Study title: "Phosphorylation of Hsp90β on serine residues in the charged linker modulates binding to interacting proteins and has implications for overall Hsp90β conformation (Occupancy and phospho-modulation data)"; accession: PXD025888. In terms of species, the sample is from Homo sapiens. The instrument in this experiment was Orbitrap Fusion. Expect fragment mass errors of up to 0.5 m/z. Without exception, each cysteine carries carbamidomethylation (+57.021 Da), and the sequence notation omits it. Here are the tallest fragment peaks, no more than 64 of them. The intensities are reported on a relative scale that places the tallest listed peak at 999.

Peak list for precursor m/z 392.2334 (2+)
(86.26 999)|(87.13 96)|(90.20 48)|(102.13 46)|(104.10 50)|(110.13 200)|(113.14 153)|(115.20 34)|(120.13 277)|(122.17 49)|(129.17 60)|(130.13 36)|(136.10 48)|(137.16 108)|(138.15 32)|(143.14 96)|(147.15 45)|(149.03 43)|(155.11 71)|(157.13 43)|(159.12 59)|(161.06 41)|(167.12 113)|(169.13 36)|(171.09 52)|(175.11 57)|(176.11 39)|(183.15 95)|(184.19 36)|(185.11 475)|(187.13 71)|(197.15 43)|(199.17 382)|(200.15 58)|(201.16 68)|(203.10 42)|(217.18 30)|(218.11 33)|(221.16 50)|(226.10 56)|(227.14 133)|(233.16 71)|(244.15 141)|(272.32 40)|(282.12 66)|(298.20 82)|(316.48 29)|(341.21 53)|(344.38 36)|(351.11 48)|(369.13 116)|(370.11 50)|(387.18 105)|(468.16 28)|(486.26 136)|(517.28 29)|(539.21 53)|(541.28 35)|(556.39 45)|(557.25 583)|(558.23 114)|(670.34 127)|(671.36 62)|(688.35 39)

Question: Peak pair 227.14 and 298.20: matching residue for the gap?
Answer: The interval measures 71.06 and matches alanine (A), residue mass 71.04.

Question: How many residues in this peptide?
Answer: Its length is 7 residues.

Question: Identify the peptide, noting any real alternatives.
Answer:
1) LLAVSDR(+10) (99%)

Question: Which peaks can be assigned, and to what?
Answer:
185.11 → y1
387.18 → y3
486.26 → y4
557.25 → y5
670.34 → y6
227.14 → b2
298.20 → b3
167.12 → y1-18
282.12 → y2-18
369.13 → y3-18
199.17 → a2
558.23 → y5 iso1
671.36 → y6 iso1

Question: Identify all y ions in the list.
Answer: y1, y3, y4, y5 and y6.

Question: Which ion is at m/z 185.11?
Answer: Peak at m/z 185.11, assigned y1: the last residue (R), charge 1+.